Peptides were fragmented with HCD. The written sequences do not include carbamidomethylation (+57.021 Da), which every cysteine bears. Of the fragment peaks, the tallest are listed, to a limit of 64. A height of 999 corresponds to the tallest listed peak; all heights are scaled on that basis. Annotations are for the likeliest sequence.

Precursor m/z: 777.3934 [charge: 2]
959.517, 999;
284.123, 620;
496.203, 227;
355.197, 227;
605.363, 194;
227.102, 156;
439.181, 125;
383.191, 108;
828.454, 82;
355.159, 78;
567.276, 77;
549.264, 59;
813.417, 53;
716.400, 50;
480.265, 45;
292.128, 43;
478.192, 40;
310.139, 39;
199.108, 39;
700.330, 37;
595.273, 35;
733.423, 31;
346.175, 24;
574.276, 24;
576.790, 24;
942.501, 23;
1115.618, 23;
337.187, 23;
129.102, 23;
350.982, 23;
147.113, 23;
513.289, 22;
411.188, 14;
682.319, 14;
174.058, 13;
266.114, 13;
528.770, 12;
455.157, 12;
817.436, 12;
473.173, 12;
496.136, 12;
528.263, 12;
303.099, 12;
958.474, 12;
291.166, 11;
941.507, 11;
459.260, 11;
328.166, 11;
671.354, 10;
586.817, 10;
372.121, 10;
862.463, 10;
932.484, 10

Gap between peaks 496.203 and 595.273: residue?
Observed difference: 99.070. Matching residue: valine (V). Residue mass: 99.068.

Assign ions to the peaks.
129.102: y1-H2O, 147.113: y1, 199.108: internal-TP, 227.102: internal-PE, 266.114: internal-PEG-H2O, 284.123: internal-PEG, 292.128: b3-H2O, 310.139: b3, 328.166: internal-PTF-H2O, 346.175: internal-PTF, 355.159: internal-PEQ, 383.191: internal-PEGV, 411.188: a4, 439.181: b4, 459.260: internal-PTFL, 478.192: b5-H2O, 480.265: y8^2, 496.203: b5, 567.276: a6, 595.273: b6, 605.363: y5, 671.354: y12^2, 700.330: internal-PEQPTF, 716.400: y6-NH3, 733.423: y6, 862.463: y7, 941.507: y8-H2O, 959.517: y8

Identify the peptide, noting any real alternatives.
1. [-17.0265]-QTPEGVPEQPTFLK, probability 99%

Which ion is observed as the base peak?
The ion y8 gives the peak at m/z 959.517; it corresponds to the last 8 residues (PEQPTFLK), charge 1+.

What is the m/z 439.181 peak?
m/z 439.181, ion b4, the first 4 residues (QTPE), charge 1+.